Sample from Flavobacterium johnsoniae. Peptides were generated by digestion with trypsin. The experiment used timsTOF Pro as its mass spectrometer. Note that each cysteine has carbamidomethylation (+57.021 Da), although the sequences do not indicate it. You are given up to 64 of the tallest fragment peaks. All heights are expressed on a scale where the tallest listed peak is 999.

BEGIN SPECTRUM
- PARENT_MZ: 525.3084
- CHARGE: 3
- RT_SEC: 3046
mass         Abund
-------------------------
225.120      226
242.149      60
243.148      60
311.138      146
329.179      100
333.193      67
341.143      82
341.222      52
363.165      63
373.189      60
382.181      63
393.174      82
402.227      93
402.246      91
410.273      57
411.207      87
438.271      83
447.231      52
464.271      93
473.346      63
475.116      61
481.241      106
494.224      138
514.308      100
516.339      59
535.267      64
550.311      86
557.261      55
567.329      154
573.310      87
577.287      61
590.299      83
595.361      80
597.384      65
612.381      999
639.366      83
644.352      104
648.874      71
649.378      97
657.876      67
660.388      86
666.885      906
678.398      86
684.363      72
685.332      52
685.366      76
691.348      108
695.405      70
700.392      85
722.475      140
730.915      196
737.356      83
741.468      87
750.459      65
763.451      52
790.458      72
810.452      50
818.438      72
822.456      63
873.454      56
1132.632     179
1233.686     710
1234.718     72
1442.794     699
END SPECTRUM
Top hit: IQVTSTGFKPIVQR [0.99]
PTMs: none | Intensity explained: 58% | Cleavages seen: 7 of 13 | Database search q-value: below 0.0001 | Source protein: TonB-dependent receptor, plug (Fjoh_0928, A5FLE9) | Observed mass: 1572.903 Da | Residues whose order the peaks leave open: S5-K9, P10-I11, V12-Q13
Peak assignments: y5 (612.381), y12(2+) (666.885), y11 (1233.686), y13-18 (1442.794), b2-17 (225.120), y13(2+) (730.915), y10 (1132.632), internal QVT (329.179), y9-18(2+) (514.308), y8-17(2+) (464.271), y3 (402.246), b13(2+) (700.392), internal PIVQ (438.271), internal STGF (393.174), y5-17 (595.361), internal GFK (333.193), y12-18(2+) (657.876), b2 (242.149), b3 (341.222)